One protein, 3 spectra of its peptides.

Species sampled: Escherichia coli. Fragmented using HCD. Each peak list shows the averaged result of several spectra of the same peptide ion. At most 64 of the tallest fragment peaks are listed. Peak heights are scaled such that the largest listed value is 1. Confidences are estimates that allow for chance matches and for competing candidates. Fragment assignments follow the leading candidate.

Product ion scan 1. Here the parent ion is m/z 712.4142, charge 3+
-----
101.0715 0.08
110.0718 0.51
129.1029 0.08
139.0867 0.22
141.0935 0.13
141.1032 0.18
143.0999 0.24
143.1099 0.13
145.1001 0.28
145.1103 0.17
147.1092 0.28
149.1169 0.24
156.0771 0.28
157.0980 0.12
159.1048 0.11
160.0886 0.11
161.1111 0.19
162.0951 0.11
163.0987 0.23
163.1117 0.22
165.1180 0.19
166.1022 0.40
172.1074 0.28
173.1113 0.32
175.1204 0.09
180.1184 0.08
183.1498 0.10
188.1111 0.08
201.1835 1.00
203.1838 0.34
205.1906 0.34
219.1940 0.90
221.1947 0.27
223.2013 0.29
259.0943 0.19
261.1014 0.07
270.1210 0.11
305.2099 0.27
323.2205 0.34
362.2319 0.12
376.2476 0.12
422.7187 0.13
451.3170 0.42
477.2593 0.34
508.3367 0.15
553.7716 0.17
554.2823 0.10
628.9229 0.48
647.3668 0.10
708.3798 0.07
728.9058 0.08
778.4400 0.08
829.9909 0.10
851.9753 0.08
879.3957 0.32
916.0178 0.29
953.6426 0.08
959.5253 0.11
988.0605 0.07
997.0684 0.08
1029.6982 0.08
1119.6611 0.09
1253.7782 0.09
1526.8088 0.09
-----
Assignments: 305.2099 = tag ion, 362.2319 = b(1), 451.3170 = y(1), 477.2593 = b(2), 508.3367 = y(2), 553.7716 = b(8)(2+), 554.2823 = b(8)(2+) 13C, 628.9229 = y(9)(2+), 708.3798 = b(11)(2+), 829.9909 = y(13)(2+), 879.3957 = b(6), 1029.6982 = y(7)
Proposed peptides: {"(itraq8)-GN(deam)ASEDARPIVLVGK(itraq8)": "firm"}

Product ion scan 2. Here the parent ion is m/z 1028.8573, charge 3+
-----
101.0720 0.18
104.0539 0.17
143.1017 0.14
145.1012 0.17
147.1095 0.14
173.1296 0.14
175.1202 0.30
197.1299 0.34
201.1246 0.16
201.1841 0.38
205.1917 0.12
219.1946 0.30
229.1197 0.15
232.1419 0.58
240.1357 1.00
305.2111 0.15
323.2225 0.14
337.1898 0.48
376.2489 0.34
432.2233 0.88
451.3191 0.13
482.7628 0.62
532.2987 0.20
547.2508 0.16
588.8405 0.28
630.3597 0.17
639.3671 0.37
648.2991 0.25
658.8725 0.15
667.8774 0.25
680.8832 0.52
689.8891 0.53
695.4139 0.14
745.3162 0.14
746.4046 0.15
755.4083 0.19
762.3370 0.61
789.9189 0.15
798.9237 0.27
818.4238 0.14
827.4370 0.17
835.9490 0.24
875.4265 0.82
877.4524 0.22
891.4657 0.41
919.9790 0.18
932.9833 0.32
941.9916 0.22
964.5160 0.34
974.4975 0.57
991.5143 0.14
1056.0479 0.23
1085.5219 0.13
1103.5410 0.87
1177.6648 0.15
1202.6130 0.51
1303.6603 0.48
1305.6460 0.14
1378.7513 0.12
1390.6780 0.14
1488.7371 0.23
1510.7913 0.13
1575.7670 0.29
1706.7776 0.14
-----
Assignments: 101.0720 = immonium Q, 104.0539 = immonium M, 173.1296 = int(TV-CO), 175.1202 = y(1), 201.1246 = int(TV), 229.1197 = int(VE), 232.1419 = y(2), 305.2111 = tag ion, 376.2489 = b(1), 432.2233 = y(4), 482.7628 = b(6)(2+), 532.2987 = b(7)(2+), 547.2508 = y(5), 588.8405 = b(8)(2+), 630.3597 = b(9)-H2O(2+), 639.3671 = b(9)(2+), 648.2991 = y(6), 680.8832 = b(10)-H2O(2+), 689.8891 = b(10)(2+), 695.4139 = b(3), 745.3162 = y(7)-NH3, 746.4046 = b(11)-H2O(2+), 755.4083 = b(11)(2+), 762.3370 = y(7), 789.9189 = b(12)-H2O(2+), 798.9237 = b(12)(2+), 818.4238 = b(13)-H2O(2+), 827.4370 = b(13)(2+), 875.4265 = y(8), 891.4657 = b(14)(2+), 932.9833 = b(15)-H2O(2+), 941.9916 = b(15)(2+), 964.5160 = b(6), 974.4975 = y(9), 991.5143 = b(16)(2+), 1056.0479 = b(17)(2+), 1085.5219 = y(10)-H2O, 1103.5410 = y(10), 1202.6130 = y(11), 1303.6603 = y(12), 1488.7371 = y(14), 1575.7670 = y(15)
Proposed peptides: {"(itraq8)-AYRPGDVLTTMSGQTVEVLNTDAEGR": "firm"}

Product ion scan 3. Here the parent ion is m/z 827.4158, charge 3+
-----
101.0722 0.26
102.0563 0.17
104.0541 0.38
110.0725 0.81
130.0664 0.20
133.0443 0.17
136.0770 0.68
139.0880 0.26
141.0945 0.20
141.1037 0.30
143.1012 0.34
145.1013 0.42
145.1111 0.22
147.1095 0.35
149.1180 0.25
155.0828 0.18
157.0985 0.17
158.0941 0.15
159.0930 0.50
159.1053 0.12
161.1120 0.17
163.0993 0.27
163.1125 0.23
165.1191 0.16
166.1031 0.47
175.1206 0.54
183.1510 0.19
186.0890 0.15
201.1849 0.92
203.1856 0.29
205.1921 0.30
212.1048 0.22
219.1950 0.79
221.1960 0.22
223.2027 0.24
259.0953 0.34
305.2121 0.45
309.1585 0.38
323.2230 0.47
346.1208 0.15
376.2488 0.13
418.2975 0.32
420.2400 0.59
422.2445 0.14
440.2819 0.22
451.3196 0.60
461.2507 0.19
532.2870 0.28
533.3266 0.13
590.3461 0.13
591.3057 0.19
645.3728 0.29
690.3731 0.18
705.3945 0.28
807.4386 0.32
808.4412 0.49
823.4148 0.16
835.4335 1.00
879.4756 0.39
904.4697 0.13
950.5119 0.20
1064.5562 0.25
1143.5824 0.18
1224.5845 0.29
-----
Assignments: 101.0722 = immonium Q, 104.0541 = immonium M, 133.0443 = immonium C(cam), 136.0770 = immonium Y, 158.0941 = y(1)-NH3, 175.1206 = y(1), 305.2121 = tag ion, 309.1585 = int(PPN), 346.1208 = int(C(cam)NA), 420.2400 = b(1), 422.2445 = int(PPNI), 461.2507 = y(4), 532.2870 = y(5), 533.3266 = b(2), 590.3461 = b(3), 645.3728 = y(6), 807.4386 = a(5), 808.4412 = y(7), 823.4148 = y(15)(2+), 835.4335 = b(5), 879.4756 = y(8), 950.5119 = y(9), 1064.5562 = y(10), 1143.5824 = b(8), 1224.5845 = y(11)
Proposed peptides: {"(itraq8)-DLGNMPPNIC(cam)NAAYLASQAR": "firm"}

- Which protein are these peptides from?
  Cytosol aminopeptidase (pepA, P68767).

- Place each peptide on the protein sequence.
  DLGNMPPNICNAAYLASQAR (189-208), GNASEDARPIVLVGK (256-270), AYRPGDVLTTMSGQTVEVLNTDAEGR (331-356).

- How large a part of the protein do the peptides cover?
  That is 61 of 503 residues, so 12%.